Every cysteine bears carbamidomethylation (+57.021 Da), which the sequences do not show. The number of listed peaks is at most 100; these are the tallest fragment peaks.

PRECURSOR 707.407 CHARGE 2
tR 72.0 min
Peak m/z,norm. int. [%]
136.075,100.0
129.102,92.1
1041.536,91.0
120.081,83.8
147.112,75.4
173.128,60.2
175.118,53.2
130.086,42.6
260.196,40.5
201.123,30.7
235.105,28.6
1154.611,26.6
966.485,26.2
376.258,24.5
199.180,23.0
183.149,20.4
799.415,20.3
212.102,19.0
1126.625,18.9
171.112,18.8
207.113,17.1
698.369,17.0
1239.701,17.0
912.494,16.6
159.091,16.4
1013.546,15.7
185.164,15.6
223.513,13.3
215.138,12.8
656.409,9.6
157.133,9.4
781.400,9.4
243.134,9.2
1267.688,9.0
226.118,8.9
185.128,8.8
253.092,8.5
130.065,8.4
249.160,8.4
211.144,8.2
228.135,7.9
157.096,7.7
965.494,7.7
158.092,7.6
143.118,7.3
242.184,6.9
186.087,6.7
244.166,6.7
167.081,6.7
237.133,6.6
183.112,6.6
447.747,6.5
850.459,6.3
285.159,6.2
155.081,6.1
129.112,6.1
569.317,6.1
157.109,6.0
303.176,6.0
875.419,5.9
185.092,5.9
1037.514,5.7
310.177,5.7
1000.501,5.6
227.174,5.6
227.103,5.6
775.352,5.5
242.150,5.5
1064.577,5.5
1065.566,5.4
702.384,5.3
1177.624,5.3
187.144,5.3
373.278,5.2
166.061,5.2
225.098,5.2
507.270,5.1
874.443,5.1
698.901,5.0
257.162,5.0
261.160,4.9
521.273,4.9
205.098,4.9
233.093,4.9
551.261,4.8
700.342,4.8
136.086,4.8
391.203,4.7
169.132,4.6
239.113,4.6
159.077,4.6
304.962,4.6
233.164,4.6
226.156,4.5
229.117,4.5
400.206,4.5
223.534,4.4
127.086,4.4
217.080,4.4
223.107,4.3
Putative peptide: RMPALETLEILK - 99%
PTMs: none
Formula: C63H112N16O18S
Monoisotopic mass: 1412.8061 Da
Share of listed intensity explained: 37%
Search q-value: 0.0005
Source protein: Pyruvate dehydrogenase phosphatase regulatory subunit, mitochondrial (Pdpr, Q7TSQ8)
Position in protein: 341-352
Taxon: Mus musculus
Fragment matches: 147.112 [y1], 260.196 [y2], 373.278 [y3], 569.317 [b5], 698.369 [b6], 799.415 [b7], 400.206 [b7^2], 912.494 [b8], 1041.536 [b9], 521.273 [b9^2], 1154.611 [b10], 1267.688 [b11], 129.102 [y1-H2O], 130.086 [y1-NH3], 242.184 [y2-H2O], 1239.701 [y11-H2O], 781.400 [b7-H2O], 391.203 [b7-H2O^2], 447.747 [b8-H2O^2], 129.112 [a1], 1013.546 [a9], 1126.625 [a10], 698.901 [prec-NH3^2]

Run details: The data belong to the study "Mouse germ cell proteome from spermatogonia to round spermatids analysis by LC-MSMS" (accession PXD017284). Sample from Mus musculus. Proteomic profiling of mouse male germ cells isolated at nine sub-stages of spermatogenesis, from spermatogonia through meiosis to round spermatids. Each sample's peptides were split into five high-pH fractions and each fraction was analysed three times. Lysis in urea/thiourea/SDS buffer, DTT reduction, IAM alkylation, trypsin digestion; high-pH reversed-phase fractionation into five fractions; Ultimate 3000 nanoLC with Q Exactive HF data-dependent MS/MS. Conditions of this sample: material: male germ cells; fraction: fraction 4. The protease used was trypsin. Tandem mass spectra were obtained on Q Exactive HF by means of HCD fragmentation.